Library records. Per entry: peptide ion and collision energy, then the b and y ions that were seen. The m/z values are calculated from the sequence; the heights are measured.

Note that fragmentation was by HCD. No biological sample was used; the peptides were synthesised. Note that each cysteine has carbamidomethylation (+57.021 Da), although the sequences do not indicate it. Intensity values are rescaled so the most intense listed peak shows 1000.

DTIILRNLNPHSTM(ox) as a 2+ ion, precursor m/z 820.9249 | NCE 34
(166.053, 172) y1
(217.082, 102) b2
(267.101, 86) y2
(330.166, 162) b3
(354.133, 93) y3
(413.743, 10) b7(2+)
(443.250, 106) b4
(470.285, 22) b8(2+)
(491.192, 125) y4
(527.306, 96) b9(2+)
(556.334, 12) b5
(575.833, 32) b10(2+)
(588.245, 311) y5
(644.362, 171) b11(2+)
(656.346, 14) y11(2+)
(687.878, 143) b12(2+)
(702.288, 19) y6
(712.435, 75) b6
(738.402, 28) b13(2+)
(763.411, 42) y13(2+)
(815.372, 10) y7
(826.478, 101) b7
(939.562, 178) b8
(1053.605, 1000) b9
(1085.516, 14) y9
(1150.658, 52) b10
(1198.600, 15) y10
(1287.717, 96) b11
(1311.684, 14) y11

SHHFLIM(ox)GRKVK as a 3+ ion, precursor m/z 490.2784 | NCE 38
(147.113, 991) y1
(225.098, 1000) b2
(246.181, 147) y2
(362.157, 223) b3
(509.226, 176) b4
(554.339, 91) y9(2+)
(587.399, 169) y5
(622.310, 119) b5
(622.868, 90) y10(2+)
(734.434, 161) y6
(847.518, 64) y7
(960.602, 102) y8

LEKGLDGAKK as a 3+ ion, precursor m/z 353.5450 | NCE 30
(147.113, 708) y1
(173.626, 50) y3(2+)
(202.137, 456) y4(2+)
(243.134, 115) b2
(259.650, 91) y5(2+)
(275.208, 316) y2
(344.703, 103) y7(2+)
(346.245, 87) y3
(371.229, 54) b3
(403.266, 560) y4
(408.751, 473) y8(2+)
(428.250, 125) b4
(473.272, 213) y9(2+)
(518.293, 466) y5
(541.334, 60) b5
(631.377, 109) y6
(688.399, 1000) y7

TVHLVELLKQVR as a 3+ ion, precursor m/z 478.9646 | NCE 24
(175.119, 10) y1
(201.123, 106) b2
(265.674, 35) y4(2+)
(274.187, 11) y2
(322.216, 19) y5(2+)
(338.182, 106) b3
(340.192, 5) b6(2+)
(378.758, 84) y6(2+)
(402.246, 71) y3
(443.279, 21) y7(2+)
(451.266, 26) b4
(453.276, 3) b8(2+)
(492.814, 99) y8(2+)
(530.341, 103) y4
(549.356, 338) y9(2+)
(617.885, 1000) y10(2+)
(643.425, 41) y5
(667.419, 20) y11(2+)
(679.377, 47) b6
(756.509, 18) y6
(792.461, 44) b7
(885.552, 32) y7
(905.545, 14) b8
(984.620, 45) y8
(1097.704, 9) y9

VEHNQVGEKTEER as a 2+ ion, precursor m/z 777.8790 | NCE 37
(175.119, 387) y1
(304.162, 481) y2
(366.177, 551) b3
(480.220, 166) b4
(534.252, 202) y4
(608.279, 279) b5
(662.347, 270) y5
(663.823, 545) y11(2+)
(848.411, 1000) y7
(947.479, 720) y8
(1075.538, 505) y9
(1189.581, 723) y10
(1326.640, 157) y11

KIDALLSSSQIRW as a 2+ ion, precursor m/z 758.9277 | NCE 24
(205.097, 33) y1
(242.186, 154) b2
(357.213, 247) b3
(361.198, 201) y2
(428.250, 146) b4
(474.282, 82) y3
(541.334, 450) b5
(602.341, 60) y4
(654.419, 522) b6
(656.883, 488) b12(2+)
(689.373, 181) y5
(694.880, 37) y12(2+)
(741.451, 194) b7
(776.405, 397) y6
(828.483, 73) b8
(863.437, 1000) y7
(976.521, 802) y8
(1043.573, 39) b10
(1089.605, 299) y9
(1156.657, 59) b11
(1160.642, 219) y10
(1275.669, 414) y11
(1388.753, 114) y12